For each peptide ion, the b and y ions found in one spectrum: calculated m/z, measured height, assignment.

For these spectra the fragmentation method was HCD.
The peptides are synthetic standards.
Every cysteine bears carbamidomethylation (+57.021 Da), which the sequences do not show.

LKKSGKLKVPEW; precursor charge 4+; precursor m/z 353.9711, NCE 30
205.097 (999)(y1)  242.186 (697)(b2)  295.208 (95)(b8+++)
321.719 (195)(b6++)  328.231 (628)(b9+++)  334.140 (60)(y2)
360.581 (858)(b10+++)  370.281 (87)(b3)  378.261 (123)(b7++)
403.596 (207)(b11+++)  431.193 (258)(y3)  442.308 (342)(b8++)
457.313 (50)(b4)  491.842 (675)(b9++)  514.335 (337)(b5)
530.261 (65)(y4)  642.430 (499)(b6)  755.514 (86)(b7)

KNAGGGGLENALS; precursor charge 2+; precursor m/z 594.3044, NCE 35
106.050 (85)(y1)  219.134 (537)(y2)  243.145 (66)(b2)
271.638 (13)(b7++)  290.171 (16)(y3)  314.182 (284)(b3)
328.180 (92)(b8++)  371.204 (49)(b4)  392.701 (256)(b9++)
404.214 (5)(y4)  428.225 (100)(b5)  449.723 (453)(b10++)
485.241 (999)(b11++)  485.247 (999)(b6)  541.783 (14)(b12++)
542.268 (373)(b7)  655.352 (565)(b8)  784.395 (609)(b9)
898.438 (400)(b10)  969.475 (736)(b11)  1082.559 (9)(b12)

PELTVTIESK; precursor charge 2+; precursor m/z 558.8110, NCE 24
147.113 (250)(y1)  227.103 (999)(b2)  234.145 (294)(y2)
340.187 (388)(b3)  363.187 (74)(y3)  441.234 (105)(b4)
476.271 (68)(y4)  577.319 (300)(y5)  641.350 (78)(b6)
676.388 (418)(y6)  777.435 (551)(y7)  890.519 (914)(y8)
1019.562 (302)(y9)

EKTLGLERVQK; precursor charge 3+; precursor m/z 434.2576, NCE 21
147.113 (75)(y1)  258.145 (31)(b2)  265.674 (37)(y4++)
275.171 (3)(y2)  330.195 (10)(y5++)  359.193 (17)(b3)
374.240 (8)(y3)  386.737 (23)(y6++)  415.248 (271)(y7++)
464.267 (6)(b8++)  471.790 (191)(y8++)  513.801 (53)(b9++)
522.314 (999)(y9++)  529.298 (6)(b5)  530.341 (11)(y4)
577.830 (110)(b10++)  586.362 (46)(y10++)  659.383 (27)(y5)
772.468 (8)(y6)  829.489 (49)(y7)  942.573 (4)(y8)